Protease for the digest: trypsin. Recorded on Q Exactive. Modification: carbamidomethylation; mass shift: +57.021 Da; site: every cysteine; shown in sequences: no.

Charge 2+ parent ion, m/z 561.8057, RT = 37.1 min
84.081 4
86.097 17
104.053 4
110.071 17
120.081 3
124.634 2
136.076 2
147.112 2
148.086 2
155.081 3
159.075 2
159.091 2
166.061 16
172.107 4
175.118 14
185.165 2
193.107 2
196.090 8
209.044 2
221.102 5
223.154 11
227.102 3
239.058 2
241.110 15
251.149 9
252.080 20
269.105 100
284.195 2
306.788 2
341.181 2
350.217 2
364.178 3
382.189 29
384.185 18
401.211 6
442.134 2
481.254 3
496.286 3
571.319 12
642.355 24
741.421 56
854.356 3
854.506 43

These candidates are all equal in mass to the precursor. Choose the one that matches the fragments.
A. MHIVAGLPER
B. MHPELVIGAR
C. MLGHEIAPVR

A

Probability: 99%
Fragment matches: 175.118: y1 | 401.211: y3 | 571.319: y5 | 642.355: y6 | 741.421: y7 | 854.506: y8 | 496.286: y9++ | 269.105: b2 | 382.189: b3 | 481.254: b4 | 384.185: y3-NH3 | 364.178: b3-H2O | 241.110: a2 | 223.154: int(HI-CO) | 227.102: int(PE) | 251.149: int(HI) | 284.195: int(IVA) | 350.217: int(HIV) | 86.097: immonium L/I | 104.053: immonium M | 110.071: immonium H